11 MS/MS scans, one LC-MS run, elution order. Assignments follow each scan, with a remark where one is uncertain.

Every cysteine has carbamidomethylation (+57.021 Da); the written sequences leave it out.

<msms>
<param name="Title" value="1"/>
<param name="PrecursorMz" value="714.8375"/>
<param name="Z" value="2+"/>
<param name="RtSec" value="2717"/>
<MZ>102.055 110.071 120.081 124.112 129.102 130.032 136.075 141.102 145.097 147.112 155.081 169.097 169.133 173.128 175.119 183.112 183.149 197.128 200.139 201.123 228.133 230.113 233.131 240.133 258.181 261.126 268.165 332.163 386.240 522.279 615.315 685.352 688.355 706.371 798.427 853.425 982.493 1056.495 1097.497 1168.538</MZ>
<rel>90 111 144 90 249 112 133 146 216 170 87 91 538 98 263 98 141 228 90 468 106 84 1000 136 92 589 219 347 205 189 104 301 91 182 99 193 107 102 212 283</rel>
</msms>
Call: unknown
Measured neutral mass: 1427.660 Da

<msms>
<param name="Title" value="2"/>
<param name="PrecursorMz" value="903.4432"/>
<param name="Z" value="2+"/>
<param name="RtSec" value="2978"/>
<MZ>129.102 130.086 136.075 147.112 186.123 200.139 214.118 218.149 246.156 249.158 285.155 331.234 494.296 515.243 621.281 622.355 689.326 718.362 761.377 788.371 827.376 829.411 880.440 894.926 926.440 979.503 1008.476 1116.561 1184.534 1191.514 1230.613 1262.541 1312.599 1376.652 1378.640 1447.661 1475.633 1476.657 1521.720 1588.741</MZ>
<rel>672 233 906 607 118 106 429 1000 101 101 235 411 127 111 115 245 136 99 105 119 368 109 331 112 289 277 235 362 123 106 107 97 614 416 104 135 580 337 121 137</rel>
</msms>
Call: unassigned
Measured neutral mass: 1804.872 Da

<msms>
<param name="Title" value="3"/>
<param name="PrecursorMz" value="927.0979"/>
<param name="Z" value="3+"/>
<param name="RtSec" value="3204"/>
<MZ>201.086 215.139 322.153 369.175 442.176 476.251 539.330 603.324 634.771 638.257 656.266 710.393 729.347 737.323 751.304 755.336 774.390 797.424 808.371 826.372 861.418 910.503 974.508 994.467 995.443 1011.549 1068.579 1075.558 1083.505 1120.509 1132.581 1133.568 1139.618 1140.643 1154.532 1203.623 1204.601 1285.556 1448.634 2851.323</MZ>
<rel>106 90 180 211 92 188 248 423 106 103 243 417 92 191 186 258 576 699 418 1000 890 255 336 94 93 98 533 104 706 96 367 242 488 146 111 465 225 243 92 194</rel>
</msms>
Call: EIM[+31.9898]EHVAPAGSMYQAGTLSGNPLAM[+15.9949]R
P(correct): 0.25
Lower-ranked matches: EIMEHVAPAGSM[+31.9898]YQAGTLSGNPLAM[+15.9949]R - 0.10
Positional isomers that this scan does not fully resolve.
Measured neutral mass: 2778.272 Da
Peak assignments under the best match: y2 at 322.153, y5 at 603.324, y7 at 774.390, y8 at 861.418, y9 at 974.508, y10 at 1075.558, y11 at 1132.581, y12 at 1203.623, b11 at 1154.532, b12 at 1285.556, b13 at 1448.634, y5-CH4SO at 539.330, y7-CH4SO at 710.393, y8-CH4SO at 797.424, y11-CH4SO at 1068.579, y12-CH4SO at 1139.618, b19-H2O^2 at 994.467, a2 at 215.139

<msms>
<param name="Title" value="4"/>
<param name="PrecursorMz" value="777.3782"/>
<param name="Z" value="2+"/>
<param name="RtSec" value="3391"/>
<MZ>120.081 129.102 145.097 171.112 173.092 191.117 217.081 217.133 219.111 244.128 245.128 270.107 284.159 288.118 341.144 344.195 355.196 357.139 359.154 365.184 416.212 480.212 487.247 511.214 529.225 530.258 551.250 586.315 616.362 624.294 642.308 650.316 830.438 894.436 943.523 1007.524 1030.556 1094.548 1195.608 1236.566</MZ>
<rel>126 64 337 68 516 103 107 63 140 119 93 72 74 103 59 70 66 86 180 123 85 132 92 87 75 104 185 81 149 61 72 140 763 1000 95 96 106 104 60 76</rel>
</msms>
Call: FAVDDSTMAPASLTK
P(correct): 0.60
Lower-ranked matches: none
Measured neutral mass: 1552.742 Da
Peak assignments: y6 at 616.362, y12 at 1236.566, b2 at 219.111, y1-H2O at 129.102, a2 at 191.117, imm(F) at 120.081

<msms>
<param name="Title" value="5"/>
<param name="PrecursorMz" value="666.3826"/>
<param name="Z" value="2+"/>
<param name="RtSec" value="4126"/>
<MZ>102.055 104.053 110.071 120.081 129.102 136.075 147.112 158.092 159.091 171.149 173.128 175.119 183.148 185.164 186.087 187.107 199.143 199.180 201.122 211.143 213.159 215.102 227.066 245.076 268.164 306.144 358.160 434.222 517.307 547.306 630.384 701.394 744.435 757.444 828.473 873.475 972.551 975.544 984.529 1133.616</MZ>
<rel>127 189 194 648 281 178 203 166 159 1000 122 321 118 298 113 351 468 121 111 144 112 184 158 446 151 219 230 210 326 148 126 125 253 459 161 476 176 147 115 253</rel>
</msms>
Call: VVSAFAPIISAEK
P(correct): 0.99
Lower-ranked matches: none
Theoretical neutral mass: 1330.7497 Da; Precursor error: +0.7 ppm; Measured neutral mass: 1330.751 Da; Peptide ends: one end was not made by the enzyme
Peak assignments: y1 at 147.112, y4 at 434.222, y5 at 547.306, y7 at 757.444, y8 at 828.473, y9 at 975.544, y11 at 1133.616, b2 at 199.143, y1-H2O at 129.102, b3-H2O at 268.164, a2 at 171.149, int SAF at 306.144, imm(E) at 102.055, imm(F) at 120.081

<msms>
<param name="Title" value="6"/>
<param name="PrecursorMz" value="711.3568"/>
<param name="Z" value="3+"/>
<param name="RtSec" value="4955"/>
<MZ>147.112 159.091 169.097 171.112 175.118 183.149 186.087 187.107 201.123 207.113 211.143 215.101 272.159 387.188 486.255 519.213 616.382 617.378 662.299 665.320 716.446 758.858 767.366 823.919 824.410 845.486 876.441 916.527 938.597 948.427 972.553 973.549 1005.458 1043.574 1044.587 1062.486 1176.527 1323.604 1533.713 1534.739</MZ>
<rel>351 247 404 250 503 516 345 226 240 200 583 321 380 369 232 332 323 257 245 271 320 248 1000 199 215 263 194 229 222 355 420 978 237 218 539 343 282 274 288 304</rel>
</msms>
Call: VDTGLIPLFNGGPGEKW[+15.9949]CR
P(correct): 0.65
Lower-ranked matches: VDTGLIPLFNGGP[+15.9949]GEKWCR - 0.05
Positional isomers that this scan does not fully resolve.
Measured neutral mass: 2131.049 Da
Peak assignments under the best match: y1 at 175.118, y4 at 665.320, y7 at 948.427, y8 at 1005.458, y9 at 1062.486, y10 at 1176.527, y11 at 1323.604, y11^2 at 662.299, y13 at 1533.713, y13^2 at 767.366, y14^2 at 823.919, b2 at 215.101, b5 at 486.255, y3-H2O at 519.213, y13-NH3^2 at 758.858, a2 at 187.107, int TGL at 272.159, int DTGL at 387.188, imm(W) at 159.091

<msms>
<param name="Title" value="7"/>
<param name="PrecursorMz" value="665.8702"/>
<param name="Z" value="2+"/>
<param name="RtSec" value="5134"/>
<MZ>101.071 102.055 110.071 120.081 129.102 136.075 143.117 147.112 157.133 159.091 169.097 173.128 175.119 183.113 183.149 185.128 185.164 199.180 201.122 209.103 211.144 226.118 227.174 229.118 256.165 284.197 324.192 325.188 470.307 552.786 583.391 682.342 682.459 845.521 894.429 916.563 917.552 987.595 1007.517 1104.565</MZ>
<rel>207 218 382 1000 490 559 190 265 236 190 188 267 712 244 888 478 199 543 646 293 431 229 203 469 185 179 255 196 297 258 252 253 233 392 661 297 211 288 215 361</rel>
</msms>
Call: LLPLNFEESLR
P(correct): 0.75
Lower-ranked matches: none
Measured neutral mass: 1329.726 Da
Peak assignments: y1 at 175.119, y7 at 894.429, y8 at 1007.517, y9 at 1104.565, y9^2 at 552.786, b2 at 227.174, a2 at 199.180, int PLN at 325.188, imm(E) at 102.055, imm(F) at 120.081

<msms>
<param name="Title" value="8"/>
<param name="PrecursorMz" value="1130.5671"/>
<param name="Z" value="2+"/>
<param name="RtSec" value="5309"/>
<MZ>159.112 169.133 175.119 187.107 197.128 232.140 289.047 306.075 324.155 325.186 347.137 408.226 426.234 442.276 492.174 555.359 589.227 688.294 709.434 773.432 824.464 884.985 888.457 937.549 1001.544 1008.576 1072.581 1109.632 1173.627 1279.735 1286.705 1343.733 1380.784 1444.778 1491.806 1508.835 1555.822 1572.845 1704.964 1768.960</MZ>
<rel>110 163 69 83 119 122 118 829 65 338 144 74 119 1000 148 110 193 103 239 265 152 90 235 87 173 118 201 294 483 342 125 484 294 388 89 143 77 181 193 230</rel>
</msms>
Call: none found
Measured neutral mass: 2259.120 Da

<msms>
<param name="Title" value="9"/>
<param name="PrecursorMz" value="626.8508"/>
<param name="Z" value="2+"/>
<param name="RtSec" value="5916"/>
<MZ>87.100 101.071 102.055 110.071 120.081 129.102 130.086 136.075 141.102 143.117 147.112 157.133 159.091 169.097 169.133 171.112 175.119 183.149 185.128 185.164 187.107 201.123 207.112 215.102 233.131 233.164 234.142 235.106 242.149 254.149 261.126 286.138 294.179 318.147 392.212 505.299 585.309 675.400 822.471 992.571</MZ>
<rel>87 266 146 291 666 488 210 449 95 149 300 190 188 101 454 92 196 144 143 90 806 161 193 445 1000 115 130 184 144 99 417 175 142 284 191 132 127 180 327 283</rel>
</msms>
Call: YAVLDVEITTK via the M+1 peak
P(correct): 0.25
Lower-ranked matches: none
Measured neutral mass: 1251.687 Da (M+1 peak)
Peak assignments: y1 at 147.112, b2 at 235.106, y1-H2O at 129.102, y1-NH3 at 130.086, a2 at 207.112, imm(E) at 102.055, imm(Y) at 136.075

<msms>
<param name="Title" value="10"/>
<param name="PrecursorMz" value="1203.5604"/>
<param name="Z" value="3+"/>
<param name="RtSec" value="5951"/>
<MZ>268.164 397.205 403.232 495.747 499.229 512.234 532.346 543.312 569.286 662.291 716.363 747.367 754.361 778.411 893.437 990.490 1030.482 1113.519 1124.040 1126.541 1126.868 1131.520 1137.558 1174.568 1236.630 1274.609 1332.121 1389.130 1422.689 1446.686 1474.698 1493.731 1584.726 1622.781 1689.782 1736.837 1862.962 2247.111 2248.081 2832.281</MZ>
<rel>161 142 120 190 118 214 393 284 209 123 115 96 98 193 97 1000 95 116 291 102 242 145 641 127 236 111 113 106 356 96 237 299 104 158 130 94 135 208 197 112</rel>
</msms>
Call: ACPLGYGIDDAQTPLADDIEAGEVFPDM[+15.9949]DQK[+42.0470]AK
P(correct): 0.35
Lower-ranked matches: none
Measured neutral mass: 3607.659 Da
Peak assignments: y6 at 778.411, y7 at 893.437, y8 at 990.490, y8^2 at 495.747, y9 at 1137.558, y9^2 at 569.286, y10 at 1236.630, y12 at 1422.689, y13 at 1493.731, y13^2 at 747.367, y14 at 1622.781, y20 at 2247.111, y20^2 at 1124.040, y21^2 at 1174.568, y25^2 at 1389.130, y31^3 at 1126.541, b5 at 499.229, b6 at 662.291, int PLG at 268.164, int PLAD at 397.205, int PLADD at 512.234, y31^3+i at 1126.868

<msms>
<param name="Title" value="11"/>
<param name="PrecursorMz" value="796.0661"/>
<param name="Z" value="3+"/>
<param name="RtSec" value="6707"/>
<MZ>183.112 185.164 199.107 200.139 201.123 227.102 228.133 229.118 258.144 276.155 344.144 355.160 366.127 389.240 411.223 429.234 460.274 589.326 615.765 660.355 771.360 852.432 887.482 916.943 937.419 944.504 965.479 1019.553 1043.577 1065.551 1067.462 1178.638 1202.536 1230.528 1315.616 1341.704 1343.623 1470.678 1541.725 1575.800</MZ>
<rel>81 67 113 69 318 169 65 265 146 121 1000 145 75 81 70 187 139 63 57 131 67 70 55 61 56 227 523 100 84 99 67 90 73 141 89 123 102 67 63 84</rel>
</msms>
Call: unknown
Measured neutral mass: 2385.176 Da

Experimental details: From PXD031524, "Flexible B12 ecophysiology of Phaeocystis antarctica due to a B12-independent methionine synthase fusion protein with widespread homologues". Taxonomy: Phaeocystis antarctica. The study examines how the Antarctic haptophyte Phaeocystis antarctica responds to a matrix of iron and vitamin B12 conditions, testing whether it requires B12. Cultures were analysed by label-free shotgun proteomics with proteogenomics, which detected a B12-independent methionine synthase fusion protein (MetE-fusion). Tryptic digests of culture proteins; trap and C18 reverse-phase nano-LC (140 min gradient) on a Q Exactive Orbitrap, data-dependent top-10 MS2, label-free. Proteolysis was carried out with trypsin. The instrument used was Q Exactive.